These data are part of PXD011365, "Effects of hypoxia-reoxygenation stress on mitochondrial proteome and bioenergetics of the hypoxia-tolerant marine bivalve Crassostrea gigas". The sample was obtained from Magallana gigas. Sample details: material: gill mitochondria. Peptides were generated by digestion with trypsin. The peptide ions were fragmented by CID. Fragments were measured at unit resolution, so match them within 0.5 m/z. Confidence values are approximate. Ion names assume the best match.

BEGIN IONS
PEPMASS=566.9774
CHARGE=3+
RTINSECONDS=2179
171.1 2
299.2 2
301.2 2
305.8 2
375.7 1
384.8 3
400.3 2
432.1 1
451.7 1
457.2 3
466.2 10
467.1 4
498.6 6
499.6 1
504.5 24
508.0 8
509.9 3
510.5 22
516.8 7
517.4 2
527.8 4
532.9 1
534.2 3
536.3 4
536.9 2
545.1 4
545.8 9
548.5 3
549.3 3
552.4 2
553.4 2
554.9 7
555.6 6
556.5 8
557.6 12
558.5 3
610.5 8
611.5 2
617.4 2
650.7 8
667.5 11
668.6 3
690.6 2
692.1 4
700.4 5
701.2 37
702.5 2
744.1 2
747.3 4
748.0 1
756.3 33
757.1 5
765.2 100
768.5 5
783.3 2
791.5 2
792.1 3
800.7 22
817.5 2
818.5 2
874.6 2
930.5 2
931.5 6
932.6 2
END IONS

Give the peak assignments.
610.5 (y6+); 305.8 (y6++); 667.5 (y7+ +G); 701.2 (y13++); 765.2 (y14++ +Q); 510.5 (y14+++); 800.7 (y15++ +A); 171.1 (b2+ +VA); 556.5 (b5+ +QTR); 516.8 (b9++); 756.3 (y14-H2O++); 504.5 (y14-H2O+++); 466.2 (b8++ or y9++); 611.5 (y6+ isotope); 668.6 (y7+ isotope)

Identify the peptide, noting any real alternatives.
  VAQTRPDYTGPVLGPK	0.99

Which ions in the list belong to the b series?
b2, b5 and b9.

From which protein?
Transgelin (A0A8W8JH60), residues 111 to 126 (other genes whose proteins hold it: 3).